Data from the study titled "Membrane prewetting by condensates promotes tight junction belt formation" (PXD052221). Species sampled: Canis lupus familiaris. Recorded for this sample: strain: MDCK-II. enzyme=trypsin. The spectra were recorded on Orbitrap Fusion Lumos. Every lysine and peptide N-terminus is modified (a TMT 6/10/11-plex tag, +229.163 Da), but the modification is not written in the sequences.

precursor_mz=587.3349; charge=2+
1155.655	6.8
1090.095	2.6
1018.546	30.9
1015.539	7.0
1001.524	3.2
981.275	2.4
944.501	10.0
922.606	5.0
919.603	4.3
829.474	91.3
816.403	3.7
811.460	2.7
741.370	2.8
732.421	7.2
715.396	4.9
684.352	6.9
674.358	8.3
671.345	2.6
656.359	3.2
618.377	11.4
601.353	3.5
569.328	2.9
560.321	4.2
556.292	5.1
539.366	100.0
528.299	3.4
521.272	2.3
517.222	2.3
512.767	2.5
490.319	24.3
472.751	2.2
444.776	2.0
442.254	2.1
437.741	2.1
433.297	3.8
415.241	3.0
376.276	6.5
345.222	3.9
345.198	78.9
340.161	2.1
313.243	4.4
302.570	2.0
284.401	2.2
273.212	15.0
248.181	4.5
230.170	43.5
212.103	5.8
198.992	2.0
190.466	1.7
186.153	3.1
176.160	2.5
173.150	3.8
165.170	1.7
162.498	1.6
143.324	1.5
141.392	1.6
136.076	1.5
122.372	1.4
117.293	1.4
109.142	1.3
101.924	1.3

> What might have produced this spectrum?
DPNQGGK (prob. 99%)

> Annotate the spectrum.
internal-PN 212.103; whole tag 230.170; internal-PNQ 340.161; b1 345.198; y1 376.276; y6²⁺ 415.241; y2 433.297; b2 442.254; y3 490.319; a3 528.299; b3 556.292; y4-NH3 601.353; y4 618.377; a4 656.359; b4 684.352; y5-NH3 715.396; y5 732.421; b5 741.370; y6 829.474

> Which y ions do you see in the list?
y1, y2, y3, y4, y5 and y6.

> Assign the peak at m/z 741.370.
mz=741.370; ion=b5; description=the first 5 residues (DPNQG), charge 1+